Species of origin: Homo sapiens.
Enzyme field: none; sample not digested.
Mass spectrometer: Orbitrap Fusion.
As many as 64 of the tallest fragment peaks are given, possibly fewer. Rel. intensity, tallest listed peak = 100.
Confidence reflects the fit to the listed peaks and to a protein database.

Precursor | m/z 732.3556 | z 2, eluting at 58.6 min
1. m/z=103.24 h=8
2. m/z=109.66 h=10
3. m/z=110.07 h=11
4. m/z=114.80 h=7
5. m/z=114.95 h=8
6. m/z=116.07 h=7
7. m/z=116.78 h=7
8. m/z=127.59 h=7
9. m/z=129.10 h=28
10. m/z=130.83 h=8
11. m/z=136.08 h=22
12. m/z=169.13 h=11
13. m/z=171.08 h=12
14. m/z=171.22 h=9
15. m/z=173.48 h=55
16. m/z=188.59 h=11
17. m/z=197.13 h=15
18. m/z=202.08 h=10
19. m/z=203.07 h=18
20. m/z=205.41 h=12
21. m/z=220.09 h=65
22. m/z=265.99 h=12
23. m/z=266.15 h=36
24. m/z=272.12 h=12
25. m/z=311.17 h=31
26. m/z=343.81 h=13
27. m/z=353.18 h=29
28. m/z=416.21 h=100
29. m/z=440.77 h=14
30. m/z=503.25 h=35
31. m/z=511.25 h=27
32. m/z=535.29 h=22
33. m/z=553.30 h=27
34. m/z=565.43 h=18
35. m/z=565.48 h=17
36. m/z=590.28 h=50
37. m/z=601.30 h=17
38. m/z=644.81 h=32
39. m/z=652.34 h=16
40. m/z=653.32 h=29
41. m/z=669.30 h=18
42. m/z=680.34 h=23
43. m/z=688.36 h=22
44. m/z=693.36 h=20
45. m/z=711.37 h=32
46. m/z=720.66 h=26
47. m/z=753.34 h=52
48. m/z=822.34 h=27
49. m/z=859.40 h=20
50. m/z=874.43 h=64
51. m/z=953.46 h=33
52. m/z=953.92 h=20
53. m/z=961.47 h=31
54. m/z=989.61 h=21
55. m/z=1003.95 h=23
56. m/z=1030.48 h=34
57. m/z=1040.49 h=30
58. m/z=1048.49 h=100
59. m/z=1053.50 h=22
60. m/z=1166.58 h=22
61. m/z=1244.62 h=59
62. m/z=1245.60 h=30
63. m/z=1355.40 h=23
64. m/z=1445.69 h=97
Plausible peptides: {"SAPPASSLYSSPVNS": "near certain"}
PTMs: none | Bond coverage: 8 of 14 | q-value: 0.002 | From protein: Hepatocyte growth factor-regulated tyrosine kinase substrate (HGS, O14964) | Position in protein: 300-314 | Taxon: Homo sapiens
Explained peaks:
| m/z | ion |
|---|---|
| 220.09 | y2 +NS |
| 416.21 | y4 +PV |
| 503.25 | y5 +S |
| 590.28 | y6 +S |
| 753.34 | y7 +Y |
| 953.46 | y9 +SL |
| 1040.49 | y10 +S |
| 353.18 | b4 |
| 511.25 | b6 +AS |
| 711.37 | b8 +SL |
| 874.43 | b9 +Y |
| 961.47 | b10 +S |
| 1048.49 | b11 +S |
| 1244.62 | b13 +PV |
| 202.08 | y2-H2O |
| 203.07 | y2-NH3 |
| 693.36 | b8-H2O |
| 1030.48 | b11-H2O |
| 169.13 | internal PV-CO |
| 197.13 | internal PV |
| 266.15 | internal APP |
| 272.12 | internal SSP |
| 311.17 | internal PVN |
| 553.30 | internal PPASSL |
| 136.08 | Y immonium |